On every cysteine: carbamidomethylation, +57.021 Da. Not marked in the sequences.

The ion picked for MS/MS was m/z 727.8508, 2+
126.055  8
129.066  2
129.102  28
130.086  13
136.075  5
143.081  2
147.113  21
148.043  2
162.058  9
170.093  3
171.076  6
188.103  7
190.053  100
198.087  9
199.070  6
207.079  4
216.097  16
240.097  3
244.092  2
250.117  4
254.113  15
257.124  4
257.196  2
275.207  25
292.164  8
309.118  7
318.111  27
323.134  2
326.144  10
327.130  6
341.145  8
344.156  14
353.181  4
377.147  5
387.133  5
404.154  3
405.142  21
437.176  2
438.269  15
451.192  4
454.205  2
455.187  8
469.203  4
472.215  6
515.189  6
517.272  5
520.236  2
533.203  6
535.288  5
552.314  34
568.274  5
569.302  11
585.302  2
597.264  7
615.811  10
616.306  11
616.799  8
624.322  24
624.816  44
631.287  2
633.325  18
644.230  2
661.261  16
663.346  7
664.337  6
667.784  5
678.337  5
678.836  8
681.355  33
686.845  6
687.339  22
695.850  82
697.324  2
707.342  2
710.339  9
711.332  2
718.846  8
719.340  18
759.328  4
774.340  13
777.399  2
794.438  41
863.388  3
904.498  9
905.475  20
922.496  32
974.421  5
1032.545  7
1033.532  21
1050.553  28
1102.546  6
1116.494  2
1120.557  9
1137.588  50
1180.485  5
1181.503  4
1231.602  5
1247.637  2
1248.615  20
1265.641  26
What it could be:
1) [Acetyl]-M[Oxidation]QSQQLENYKK - 99%
Molecular formula: C61H99N17O22S | Protein match: Dysbindin (DTNBP1, Q96EV8) | Protein's organism: Homo sapiens | Residues the ladder does not order: none
Annotated peaks: y1-H2O 129.102; y1-NH3 130.086; imm(Y) 136.075; y1 147.113; a1 162.058; int. QS-CO 188.103; b1 190.053; int. QS-H2O 198.087; int. QS 216.097; int. EN 244.092; b2-CH4SO 254.113; int. QQ 257.124; y2-H2O 257.196; y2 275.207; int. YK 292.164; b2 318.111; int. QSQ-H2O 326.144; b3-CH4SO 341.145; int. QSQ 344.156; a3 377.147; b3-H2O 387.133; b3 405.142; y3 438.269; b4-CH4SO 469.203; int. QSQQ 472.215; b4-H2O 515.189; y8-NH3++ 517.272; int. LENY 520.236; b4 533.203; y4-NH3 535.288; y4 552.314; y9++ 569.302; b5-CH4SO 597.264; y10-H2O++ 624.322; y10-NH3++ 624.816; y10++ 633.325; b5-NH3 644.230; b5 661.261; y5-H2O 663.346; y5 681.355; prec-CH4SO++ 695.850; prec-H2O++ 718.846; prec-NH3++ 719.340; b6 774.340; y6 794.438; y7-NH3 905.475; y7 922.496; y8-H2O 1032.545; y8-NH3 1033.532; y8 1050.553; b9-CH4SO 1116.494; y9-NH3 1120.557; y9 1137.588; b9 1180.485; y10-H2O 1247.637; y10-NH3 1248.615; y10 1265.641

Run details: The sample analysed here came from Homo sapiens. The fragments were produced by HCD.